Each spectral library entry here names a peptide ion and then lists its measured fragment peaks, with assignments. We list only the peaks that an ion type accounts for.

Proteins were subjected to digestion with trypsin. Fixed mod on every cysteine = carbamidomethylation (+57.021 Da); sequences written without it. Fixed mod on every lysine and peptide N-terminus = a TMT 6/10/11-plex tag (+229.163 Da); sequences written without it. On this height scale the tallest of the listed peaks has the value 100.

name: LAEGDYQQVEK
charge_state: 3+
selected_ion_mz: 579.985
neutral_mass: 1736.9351
mz: [136.076, 230.170, 343.254, 376.275, 414.291, 505.318, 543.334, 600.355, 604.386, 715.380]
intensity: [82, 100, 18, 73, 16, 41, 15, 10, 29, 82]
label: ["imm Y", "tag ion", "b1", "y1", "b2", "y2", "b3", "b4", "y3", "b5"]
Confidence in the match: 0.99

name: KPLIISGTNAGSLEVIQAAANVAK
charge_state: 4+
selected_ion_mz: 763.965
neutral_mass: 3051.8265
mz: [230.170, 242.150, 243.133, 376.275, 447.312, 455.827, 512.368, 546.380, 555.886, 584.395, 587.427, 634.920, 660.423, 691.940, 727.459, 731.460, 755.970, 790.480, 799.485, 802.495, 847.023, 856.027, 856.523, 873.533, 920.549, 970.081]
intensity: [50, 10, 13, 62, 100, 10, 20, 21, 9, 9, 17, 14, 34, 31, 32, 27, 42, 64, 66, 30, 17, 10, 14, 19, 60, 16]
label: ["tag ion", "int(IQ)", "int(LE)", "y1", "y2", "b4++", "b5++", "y3", "b6++", "b7++", "b1", "b8++", "y4", "b9++", "b10++", "y5", "b11++", "b12-H2O++", "b12++", "y6", "b13-H2O++", "b13++", "b13++ isotope", "y7", "b14++", "b15++"]
Confidence in the match: 0.99

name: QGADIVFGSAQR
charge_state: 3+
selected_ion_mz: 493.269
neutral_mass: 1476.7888
mz: [112.087, 120.081, 158.092, 175.119, 185.165, 205.097, 213.159, 230.170, 286.151, 328.187, 358.229, 415.250, 458.293, 461.245, 486.287, 518.267, 601.314, 665.336, 686.401, 714.397]
intensity: [3, 57, 5, 20, 9, 4, 3, 16, 4, 3, 4, 6, 3, 9, 8, 29, 100, 23, 6, 18]
label: ["imm R-NH3", "imm F", "y1-NH3", "y1", "int(IV-CO)", "int(FG)", "int(IV)", "tag ion", "y2-NH3", "int(DIV)", "b1", "b2", "a3", "y4", "b3", "y5", "b4", "y6", "a5", "b5"]
Confidence in the match: 0.99

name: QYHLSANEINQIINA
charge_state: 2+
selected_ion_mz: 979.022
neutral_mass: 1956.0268
mz: [204.098, 226.082, 228.134, 230.169, 243.108, 244.092, 330.233, 356.192, 358.227, 513.269, 521.289, 522.275, 577.791, 586.796, 630.354, 643.337, 658.349, 691.356, 691.849, 700.359, 755.877, 764.390, 771.433, 858.466, 929.498, 1043.542, 1172.582]
intensity: [7, 6, 7, 9, 16, 7, 5, 7, 13, 5, 13, 47, 13, 100, 12, 15, 41, 6, 7, 18, 7, 9, 26, 12, 6, 9, 10]
label: ["y2", "int(NE-H2O)", "int(IN)", "tag ion", "int(NQ)", "int(NE)", "a1", "int(INQ)", "b1", "b7-H2O++", "b2", "b7++", "b8-H2O++", "b8++", "a3", "b9++", "b3", "b10-H2O++", "b10-NH3++", "b10++", "b11-NH3++", "b11++", "b4", "b5", "b6", "b7", "b8"]
Confidence in the match: 0.99